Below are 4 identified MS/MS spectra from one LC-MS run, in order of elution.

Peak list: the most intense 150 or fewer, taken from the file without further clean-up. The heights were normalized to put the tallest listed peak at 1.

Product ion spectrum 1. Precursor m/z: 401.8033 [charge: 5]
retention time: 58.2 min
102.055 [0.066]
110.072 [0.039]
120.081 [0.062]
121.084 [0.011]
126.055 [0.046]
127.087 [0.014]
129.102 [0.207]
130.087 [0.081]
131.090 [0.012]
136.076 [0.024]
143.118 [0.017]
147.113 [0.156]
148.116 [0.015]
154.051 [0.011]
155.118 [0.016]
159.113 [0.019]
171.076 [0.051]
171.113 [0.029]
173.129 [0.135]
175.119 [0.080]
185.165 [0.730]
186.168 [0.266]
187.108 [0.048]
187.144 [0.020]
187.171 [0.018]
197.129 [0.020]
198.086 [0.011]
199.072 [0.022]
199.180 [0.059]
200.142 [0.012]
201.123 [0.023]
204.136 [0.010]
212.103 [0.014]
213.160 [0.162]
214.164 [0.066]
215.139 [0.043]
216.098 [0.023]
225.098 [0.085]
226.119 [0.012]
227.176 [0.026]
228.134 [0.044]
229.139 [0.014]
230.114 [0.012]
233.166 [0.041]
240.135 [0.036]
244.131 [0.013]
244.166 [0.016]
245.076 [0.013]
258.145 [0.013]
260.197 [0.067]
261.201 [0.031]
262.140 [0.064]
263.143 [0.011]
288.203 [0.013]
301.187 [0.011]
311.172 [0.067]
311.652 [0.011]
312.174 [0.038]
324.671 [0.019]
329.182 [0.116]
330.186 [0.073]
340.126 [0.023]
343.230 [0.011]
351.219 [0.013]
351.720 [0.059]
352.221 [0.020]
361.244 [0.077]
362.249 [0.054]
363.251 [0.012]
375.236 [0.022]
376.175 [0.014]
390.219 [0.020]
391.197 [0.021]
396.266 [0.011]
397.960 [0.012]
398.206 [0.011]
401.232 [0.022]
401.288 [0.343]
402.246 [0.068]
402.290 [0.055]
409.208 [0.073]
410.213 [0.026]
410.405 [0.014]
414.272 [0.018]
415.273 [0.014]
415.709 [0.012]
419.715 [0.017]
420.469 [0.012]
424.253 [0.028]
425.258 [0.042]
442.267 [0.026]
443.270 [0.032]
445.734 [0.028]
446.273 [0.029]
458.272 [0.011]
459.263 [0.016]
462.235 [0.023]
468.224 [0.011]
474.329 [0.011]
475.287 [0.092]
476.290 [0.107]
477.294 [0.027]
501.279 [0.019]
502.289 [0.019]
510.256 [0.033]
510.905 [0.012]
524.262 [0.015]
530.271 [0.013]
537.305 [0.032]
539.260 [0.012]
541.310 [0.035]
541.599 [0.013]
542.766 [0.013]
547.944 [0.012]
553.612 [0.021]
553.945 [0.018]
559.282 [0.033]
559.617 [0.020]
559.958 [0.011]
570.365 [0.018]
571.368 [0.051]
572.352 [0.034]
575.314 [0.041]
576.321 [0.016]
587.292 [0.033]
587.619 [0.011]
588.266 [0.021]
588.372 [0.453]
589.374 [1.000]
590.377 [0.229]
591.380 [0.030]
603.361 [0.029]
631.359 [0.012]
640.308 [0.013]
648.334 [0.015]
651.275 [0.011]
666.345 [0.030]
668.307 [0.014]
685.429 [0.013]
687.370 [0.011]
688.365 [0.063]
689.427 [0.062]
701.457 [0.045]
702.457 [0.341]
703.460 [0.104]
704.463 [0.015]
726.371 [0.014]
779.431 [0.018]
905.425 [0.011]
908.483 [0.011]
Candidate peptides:
#1 ESISHDKATQELEKFDK 90%
Ions assigned:
- y1-H2O, 129.102
- y1, 147.113
- y1-NH3, 130.087
- y3, 409.208
- a1, 102.055
- y2, 262.140
- Imm-F, 120.081
- Imm-H, 110.072
- y8-NH3 2+, 510.256
- y14 3+, 559.282
- y4, 537.305
- y5, 666.345
- y7-H2O 2+, 445.734
- y3 M+1, 410.213
- b2-H2O, 199.072
- y3-H2O, 391.197
- y14 3+ M+1, 559.617
- y6 2+, 390.219
- y5-H2O 2+, 324.671
- y6, 779.431
- y5-H2O, 648.334
- y1 M+1, 148.116
- y12 2+, 726.371
- y13 3+, 530.271
- y2-H2O, 244.131
- y1-NH3 M+1, 131.090
- b6-H2O, 651.275
- y2 M+1, 263.143
- Imm-F M+1, 121.084

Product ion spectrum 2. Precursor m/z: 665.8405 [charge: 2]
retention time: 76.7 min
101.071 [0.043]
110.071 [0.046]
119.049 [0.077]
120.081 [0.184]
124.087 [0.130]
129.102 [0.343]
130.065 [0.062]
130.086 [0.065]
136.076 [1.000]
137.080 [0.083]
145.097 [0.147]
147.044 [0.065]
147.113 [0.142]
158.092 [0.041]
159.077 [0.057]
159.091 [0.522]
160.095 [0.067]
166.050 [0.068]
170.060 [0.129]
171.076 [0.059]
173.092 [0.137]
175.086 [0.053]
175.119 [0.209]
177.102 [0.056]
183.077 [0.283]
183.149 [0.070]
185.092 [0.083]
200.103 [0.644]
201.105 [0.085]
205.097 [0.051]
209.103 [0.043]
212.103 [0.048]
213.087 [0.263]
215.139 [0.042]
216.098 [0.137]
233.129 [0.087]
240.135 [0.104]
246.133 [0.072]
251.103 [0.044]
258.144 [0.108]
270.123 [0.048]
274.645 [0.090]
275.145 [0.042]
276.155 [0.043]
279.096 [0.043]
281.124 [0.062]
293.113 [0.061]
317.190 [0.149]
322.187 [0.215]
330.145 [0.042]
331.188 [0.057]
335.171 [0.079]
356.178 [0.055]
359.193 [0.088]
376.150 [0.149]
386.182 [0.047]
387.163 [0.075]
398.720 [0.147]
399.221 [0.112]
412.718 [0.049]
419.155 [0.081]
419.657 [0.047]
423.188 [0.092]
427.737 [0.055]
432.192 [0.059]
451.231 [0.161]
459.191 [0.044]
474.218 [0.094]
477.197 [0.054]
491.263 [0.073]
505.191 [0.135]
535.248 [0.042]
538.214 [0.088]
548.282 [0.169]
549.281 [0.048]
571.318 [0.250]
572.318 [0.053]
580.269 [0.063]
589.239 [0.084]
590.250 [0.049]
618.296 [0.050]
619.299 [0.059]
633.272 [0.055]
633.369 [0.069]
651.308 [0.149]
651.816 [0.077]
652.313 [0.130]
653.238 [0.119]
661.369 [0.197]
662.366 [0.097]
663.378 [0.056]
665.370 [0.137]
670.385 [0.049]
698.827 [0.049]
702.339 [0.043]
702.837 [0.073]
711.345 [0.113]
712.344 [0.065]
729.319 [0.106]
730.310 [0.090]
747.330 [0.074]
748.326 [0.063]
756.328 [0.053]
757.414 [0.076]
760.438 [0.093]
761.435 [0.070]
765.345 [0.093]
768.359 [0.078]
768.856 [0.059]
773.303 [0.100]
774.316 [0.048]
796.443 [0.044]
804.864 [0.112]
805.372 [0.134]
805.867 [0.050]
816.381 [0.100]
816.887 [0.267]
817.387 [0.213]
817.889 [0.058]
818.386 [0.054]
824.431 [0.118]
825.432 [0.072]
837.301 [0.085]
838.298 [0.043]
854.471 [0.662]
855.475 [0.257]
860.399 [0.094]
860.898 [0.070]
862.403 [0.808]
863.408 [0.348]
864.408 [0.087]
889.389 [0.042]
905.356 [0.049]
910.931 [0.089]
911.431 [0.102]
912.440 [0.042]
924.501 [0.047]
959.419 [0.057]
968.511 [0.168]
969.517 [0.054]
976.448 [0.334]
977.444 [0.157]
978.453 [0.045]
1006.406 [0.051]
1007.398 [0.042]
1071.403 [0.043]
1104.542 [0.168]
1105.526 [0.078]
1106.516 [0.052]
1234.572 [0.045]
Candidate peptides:
#1 SAGFNPSVPEVAR 90%
Ions assigned:
- y8, 854.471
- y8 M+1, 855.475
- y5, 571.318
- y1, 175.119
- Imm-F, 120.081
- y9, 968.511
- b3, 216.098
- y7, 757.414
- b2, 159.077
- y8 2+, 427.737
- y9 M+1, 969.517
- y5 M+1, 572.318
- y6, 670.385
- b5-H2O, 459.191
- y1-NH3, 158.092

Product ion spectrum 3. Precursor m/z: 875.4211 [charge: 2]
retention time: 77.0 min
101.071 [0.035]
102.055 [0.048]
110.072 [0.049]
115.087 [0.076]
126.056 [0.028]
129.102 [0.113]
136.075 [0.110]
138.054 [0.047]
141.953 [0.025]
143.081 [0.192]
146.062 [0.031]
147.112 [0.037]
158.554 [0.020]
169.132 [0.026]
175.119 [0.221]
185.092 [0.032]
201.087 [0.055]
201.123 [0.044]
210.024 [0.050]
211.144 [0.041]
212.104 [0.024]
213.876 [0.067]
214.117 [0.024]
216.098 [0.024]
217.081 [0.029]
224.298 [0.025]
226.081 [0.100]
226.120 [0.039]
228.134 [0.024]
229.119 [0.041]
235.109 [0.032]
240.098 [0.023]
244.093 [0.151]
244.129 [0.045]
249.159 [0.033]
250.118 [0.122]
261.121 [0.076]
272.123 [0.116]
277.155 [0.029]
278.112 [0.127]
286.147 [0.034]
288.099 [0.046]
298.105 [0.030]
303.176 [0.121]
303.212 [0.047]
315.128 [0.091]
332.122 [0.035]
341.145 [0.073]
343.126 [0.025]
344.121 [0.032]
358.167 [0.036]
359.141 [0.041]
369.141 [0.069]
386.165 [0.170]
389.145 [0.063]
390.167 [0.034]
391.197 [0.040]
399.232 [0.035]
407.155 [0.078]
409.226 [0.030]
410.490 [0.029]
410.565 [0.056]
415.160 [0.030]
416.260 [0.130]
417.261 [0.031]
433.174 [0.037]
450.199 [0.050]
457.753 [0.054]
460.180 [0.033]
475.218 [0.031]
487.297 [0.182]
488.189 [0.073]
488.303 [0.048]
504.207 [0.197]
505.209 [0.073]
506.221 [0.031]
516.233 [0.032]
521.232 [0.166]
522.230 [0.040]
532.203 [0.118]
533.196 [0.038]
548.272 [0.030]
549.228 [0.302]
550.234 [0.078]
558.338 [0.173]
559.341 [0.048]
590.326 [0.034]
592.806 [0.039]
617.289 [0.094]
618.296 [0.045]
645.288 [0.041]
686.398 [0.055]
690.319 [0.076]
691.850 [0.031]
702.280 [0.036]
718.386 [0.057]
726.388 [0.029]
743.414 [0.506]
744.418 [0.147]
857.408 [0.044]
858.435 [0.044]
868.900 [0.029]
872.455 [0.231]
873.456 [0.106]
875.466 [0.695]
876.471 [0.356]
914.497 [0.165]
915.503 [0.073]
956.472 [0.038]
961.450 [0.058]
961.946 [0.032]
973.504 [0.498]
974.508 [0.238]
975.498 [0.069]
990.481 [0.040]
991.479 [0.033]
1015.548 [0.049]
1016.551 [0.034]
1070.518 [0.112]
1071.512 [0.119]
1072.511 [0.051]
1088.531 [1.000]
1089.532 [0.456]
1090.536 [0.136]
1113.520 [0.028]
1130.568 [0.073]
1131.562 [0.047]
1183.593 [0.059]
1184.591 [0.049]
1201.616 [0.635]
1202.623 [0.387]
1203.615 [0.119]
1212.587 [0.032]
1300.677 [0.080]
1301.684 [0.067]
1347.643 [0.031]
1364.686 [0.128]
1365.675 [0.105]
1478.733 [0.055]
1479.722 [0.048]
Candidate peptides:
#1 AAENYIDTEGQAALQR 99%
Ions assigned:
- y10, 1088.531
- y11, 1201.616
- y7, 743.414
- y9, 973.504
- y10 M+1, 1089.532
- y11 M+1, 1202.623
- b5, 549.228
- y9 M+1, 974.508
- y8, 872.455
- y1, 175.119
- b2, 143.081
- y4, 487.297
- y5, 558.338
- b4, 386.165
- a5, 521.232
- internal EN, 244.093
- y7 M+1, 744.418
- y10 M+2, 1090.536
- y3, 416.260
- y12, 1364.686
- internal NY, 278.112
- internal NY-CO, 250.118
- y2, 303.176
- y10-NH3, 1071.512
- b5-NH3, 532.203
- b3, 272.123
- y10-H2O, 1070.518
- Imm-Y, 136.075
- y8 M+1, 873.456
- internal EN-H2O, 226.081
- internal AEN, 315.128
- b5 M+1, 550.234
- internal ENY, 407.155
- a2, 115.087
- b4-NH3, 369.141
- internal ENY-H2O, 389.145
- y11-H2O, 1183.593
- y13, 1478.733
- internal AE, 201.087
- y6, 686.398
- y10-NH3 M+1, 1072.511
- y11-H2O M+1, 1184.591
- Imm-E, 102.055
- y5 M+1, 559.341
- y4 M+1, 488.303
- a3, 244.129
- internal ID-CO, 201.123
- b6-NH3, 645.288
- internal ID, 229.119
- a5 M+1, 522.230
- internal NYI, 391.197
- y9-NH3, 956.472
- Imm-Q, 101.071
- y3-NH3, 399.232
- y2-NH3, 286.147
- internal YI-CO, 249.159
- internal NYID, 506.221
- y12-NH3, 1347.643
- y3 M+1, 417.261
- y7-NH3, 726.388
- internal YI, 277.155
- internal DT, 217.081
- internal EN-CO, 216.098

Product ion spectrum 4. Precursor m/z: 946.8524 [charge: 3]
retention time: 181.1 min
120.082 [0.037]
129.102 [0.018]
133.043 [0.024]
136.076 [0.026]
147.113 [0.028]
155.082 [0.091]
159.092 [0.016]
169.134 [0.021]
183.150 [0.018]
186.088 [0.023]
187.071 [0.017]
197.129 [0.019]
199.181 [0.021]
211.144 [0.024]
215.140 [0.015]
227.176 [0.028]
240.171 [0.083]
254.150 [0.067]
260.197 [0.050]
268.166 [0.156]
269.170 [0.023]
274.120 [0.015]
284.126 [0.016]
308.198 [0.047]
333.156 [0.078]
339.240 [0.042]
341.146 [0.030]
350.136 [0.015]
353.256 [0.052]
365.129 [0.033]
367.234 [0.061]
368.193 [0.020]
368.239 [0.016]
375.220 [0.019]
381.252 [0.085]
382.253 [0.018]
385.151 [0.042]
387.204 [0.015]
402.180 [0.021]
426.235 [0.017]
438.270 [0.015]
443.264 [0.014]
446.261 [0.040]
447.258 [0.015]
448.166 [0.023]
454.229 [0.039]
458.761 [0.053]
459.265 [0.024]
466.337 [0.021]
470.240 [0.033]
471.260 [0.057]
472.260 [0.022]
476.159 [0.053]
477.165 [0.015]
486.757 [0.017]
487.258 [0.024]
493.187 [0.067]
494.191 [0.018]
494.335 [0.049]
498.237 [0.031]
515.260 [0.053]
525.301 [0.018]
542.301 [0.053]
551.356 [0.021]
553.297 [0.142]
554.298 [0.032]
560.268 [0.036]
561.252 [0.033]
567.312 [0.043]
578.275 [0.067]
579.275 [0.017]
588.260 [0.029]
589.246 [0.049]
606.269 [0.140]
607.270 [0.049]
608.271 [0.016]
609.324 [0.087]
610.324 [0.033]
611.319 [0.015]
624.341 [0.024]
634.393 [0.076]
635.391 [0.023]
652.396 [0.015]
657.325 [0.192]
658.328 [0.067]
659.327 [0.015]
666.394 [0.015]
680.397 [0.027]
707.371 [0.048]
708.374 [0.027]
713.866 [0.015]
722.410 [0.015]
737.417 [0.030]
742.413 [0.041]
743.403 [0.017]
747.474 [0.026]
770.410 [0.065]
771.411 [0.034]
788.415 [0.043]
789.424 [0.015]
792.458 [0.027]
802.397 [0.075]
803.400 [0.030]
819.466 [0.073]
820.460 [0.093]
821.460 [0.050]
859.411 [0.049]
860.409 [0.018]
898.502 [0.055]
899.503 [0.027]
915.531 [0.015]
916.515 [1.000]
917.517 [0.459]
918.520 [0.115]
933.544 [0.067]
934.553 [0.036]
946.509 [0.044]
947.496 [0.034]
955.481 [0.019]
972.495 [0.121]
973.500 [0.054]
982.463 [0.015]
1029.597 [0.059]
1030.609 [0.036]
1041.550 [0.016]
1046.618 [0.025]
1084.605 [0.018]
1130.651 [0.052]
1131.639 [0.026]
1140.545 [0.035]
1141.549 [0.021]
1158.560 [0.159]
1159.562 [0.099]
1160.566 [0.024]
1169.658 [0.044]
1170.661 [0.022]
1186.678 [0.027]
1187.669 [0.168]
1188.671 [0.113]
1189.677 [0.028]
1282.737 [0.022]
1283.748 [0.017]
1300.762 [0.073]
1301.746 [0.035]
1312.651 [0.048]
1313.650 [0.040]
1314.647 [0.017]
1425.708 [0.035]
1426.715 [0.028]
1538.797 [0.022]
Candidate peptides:
#1 QGFC(+57.02)IPVAIGEPGLLLGSIPPIYADLK 98%
Ions assigned:
- y8, 916.515
- y8 M+1, 917.517
- internal PPIYAD, 657.325
- internal PVA, 268.166
- b5, 606.269
- y8 M+2, 918.520
- y5, 609.324
- internal IPVA, 381.252
- b3, 333.156
- b7, 802.397
- y7, 819.466
- b4, 493.187
- internal PPIYAD M+1, 658.328
- a5, 578.275
- y9, 1029.597
- internal PPIY, 471.260
- b4-NH3, 476.159
- internal PPIYA, 542.301
- y8 2+, 458.761
- y2, 260.197
- internal PGLLL, 494.335
- b5 M+1, 607.270
- b5-NH3, 589.246
- internal IPP, 308.198
- internal PVAIGE, 567.312
- y4, 446.261
- Imm-F, 120.082
- y9 M+1, 1030.609
- internal PIYAD, 560.268
- internal GFC(+57.02), 365.129
- internal C(+57.02)IPV, 470.240
- y5 M+1, 610.324
- internal GEPG, 341.146
- b7 M+1, 803.400
- b5-H2O, 588.260
- y1, 147.113
- Imm-Y, 136.076
- Imm-C(cam), 133.043
- y8 2+ M+1, 459.265
- b2, 186.088
- internal PVA M+1, 269.170
- internal PPIY M+1, 472.260
- internal PGLLLG, 551.356
- y3, 375.220
- b4 M+1, 494.191
- internal IPVA M+1, 382.253
- y1-H2O, 129.102
- a5 M+1, 579.275
- b5 M+2, 608.271
- internal GEP, 284.126
- y6, 722.410
- b4-NH3 M+1, 477.165
- internal PVAIG, 438.270
- internal YAD, 350.136
- internal PPIYAD M+2, 659.327

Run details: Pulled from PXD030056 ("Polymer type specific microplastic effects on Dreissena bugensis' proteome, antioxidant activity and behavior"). The analysed material came from Dreissena rostriformis bugensis. Conditions of this sample: material: digestive gland. The proteins were cleaved with trypsin. MS instrument: Q Exactive HF-X.